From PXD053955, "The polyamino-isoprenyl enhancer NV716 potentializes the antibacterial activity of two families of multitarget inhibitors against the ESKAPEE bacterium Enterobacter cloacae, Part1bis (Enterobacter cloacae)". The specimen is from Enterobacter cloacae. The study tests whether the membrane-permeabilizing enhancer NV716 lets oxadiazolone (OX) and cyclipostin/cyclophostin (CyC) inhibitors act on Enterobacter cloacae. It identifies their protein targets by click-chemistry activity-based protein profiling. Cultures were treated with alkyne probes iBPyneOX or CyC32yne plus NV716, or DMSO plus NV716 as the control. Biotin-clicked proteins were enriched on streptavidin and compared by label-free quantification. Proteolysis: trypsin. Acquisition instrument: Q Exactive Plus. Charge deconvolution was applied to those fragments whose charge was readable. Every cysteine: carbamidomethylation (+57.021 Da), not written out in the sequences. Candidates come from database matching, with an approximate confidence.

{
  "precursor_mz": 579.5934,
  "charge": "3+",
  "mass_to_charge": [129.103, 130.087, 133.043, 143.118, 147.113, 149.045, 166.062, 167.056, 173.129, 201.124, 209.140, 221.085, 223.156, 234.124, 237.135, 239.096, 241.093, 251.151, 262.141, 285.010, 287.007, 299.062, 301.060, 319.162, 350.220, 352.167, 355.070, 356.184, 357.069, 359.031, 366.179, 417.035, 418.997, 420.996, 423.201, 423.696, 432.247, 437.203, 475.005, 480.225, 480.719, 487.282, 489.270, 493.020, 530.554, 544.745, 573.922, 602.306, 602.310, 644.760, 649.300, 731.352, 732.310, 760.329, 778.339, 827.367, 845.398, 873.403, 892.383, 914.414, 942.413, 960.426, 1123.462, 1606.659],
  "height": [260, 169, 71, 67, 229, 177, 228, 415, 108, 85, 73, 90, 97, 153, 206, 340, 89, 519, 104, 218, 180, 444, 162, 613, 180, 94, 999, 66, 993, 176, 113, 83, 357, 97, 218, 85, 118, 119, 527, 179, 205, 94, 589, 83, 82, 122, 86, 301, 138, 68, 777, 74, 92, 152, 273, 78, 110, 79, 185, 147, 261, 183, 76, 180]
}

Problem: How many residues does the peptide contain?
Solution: It contains 15 residues.

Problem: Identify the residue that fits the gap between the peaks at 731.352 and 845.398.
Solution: The gap comes to 114.046. The residue that fits is asparagine (N), residue mass 114.043.

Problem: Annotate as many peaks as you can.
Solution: 147.113 [y1 +K]; 262.141 [y2 +D]; 319.162 [y3 +G]; 432.247 [y4 +I]; 489.270 [y5 +G]; 649.300 [y6 +C]; 778.339 [y7 +E]; 892.383 [y8 +N]; 251.151 [b2 +LH]; 350.220 [b3 +V]; 487.282 [b4 +H]; 602.306 [b5 +D]; 731.352 [b6 +E]; 366.179 [b6²⁺]; 845.398 [b7 +N]; 423.201 [b7²⁺]; 480.225 [b8²⁺ +N]; 544.745 [b9²⁺ +E]; 129.103 [y1-H2O]; 130.087 [y1-NH3]; 760.329 [y7-H2O]; 1606.659 [y14-NH3]; 942.413 [b8-NH3]; 644.760 [b11-NH3²⁺]; 223.156 [a2]; 573.922 [precursor-NH3³⁺]; 209.140 [internal-HV-CO]; 237.135 [internal-HV]; 133.043 [Imm-C(cam)]

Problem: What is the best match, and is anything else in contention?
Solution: LHVHDENNECGIGDK
Reliability: 99%